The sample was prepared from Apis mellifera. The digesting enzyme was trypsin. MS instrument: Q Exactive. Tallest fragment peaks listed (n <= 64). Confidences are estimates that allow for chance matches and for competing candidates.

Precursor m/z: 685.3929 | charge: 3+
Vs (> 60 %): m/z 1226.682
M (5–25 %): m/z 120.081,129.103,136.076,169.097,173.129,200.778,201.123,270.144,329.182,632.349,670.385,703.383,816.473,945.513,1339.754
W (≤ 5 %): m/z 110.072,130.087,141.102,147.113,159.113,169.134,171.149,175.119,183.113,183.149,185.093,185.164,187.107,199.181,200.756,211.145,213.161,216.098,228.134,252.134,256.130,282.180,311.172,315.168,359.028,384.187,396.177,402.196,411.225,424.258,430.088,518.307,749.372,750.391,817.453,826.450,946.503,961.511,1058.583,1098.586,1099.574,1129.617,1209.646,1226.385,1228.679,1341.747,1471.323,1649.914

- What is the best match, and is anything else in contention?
  ISSVQSIIPALELANSQRK - 0.99

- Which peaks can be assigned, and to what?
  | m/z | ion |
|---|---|
| 147.113 | y(1) +K |
| 518.307 | y(4) +SQR |
| 632.349 | y(5) +N |
| 703.383 | y(6) +A |
| 816.473 | y(7) +L |
| 945.513 | y(8) +E |
| 1058.583 | y(9) +L |
| 1129.617 | y(10) +A |
| 1226.682 | y(11) +P |
| 1339.754 | y(12) +I |
| 670.385 | y(12)^2+ |
| 201.123 | b(2) +IS |
| 129.103 | y(1)-18 |
| 130.087 | y(1)-17 |
| 1209.646 | y(11)-17 |
| 1649.914 | y(15)-18 |
| 183.113 | b(2)-18 |
| 270.144 | b(3)-18 |
| 173.129 | a(2) |
| 141.102 | internal-PA-28 |
| 159.113 | internal-SV-28 |
| 169.097 | internal-PA |
| 183.149 | internal-IP-28 |
| 187.107 | internal-SV |
| 211.145 | internal-IP |
| 216.098 | internal-QS |
| 228.134 | internal-VQ |
| 282.180 | internal-IPA |
| 311.172 | internal-QSI-18 |
| 315.168 | internal-SVQ |
| 329.182 | internal-QSI |
| 402.196 | internal-SSVQ |
| 411.225 | internal-PALE |

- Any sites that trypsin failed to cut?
  1, namely after R18.

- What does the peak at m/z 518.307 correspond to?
  Peak m/z 518.307 -> y(4): the last 4 residues (SQRK), charge 1+.

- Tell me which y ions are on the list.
  y1, y4, y5, y6, y7, y8, y9, y10, y11 and y12.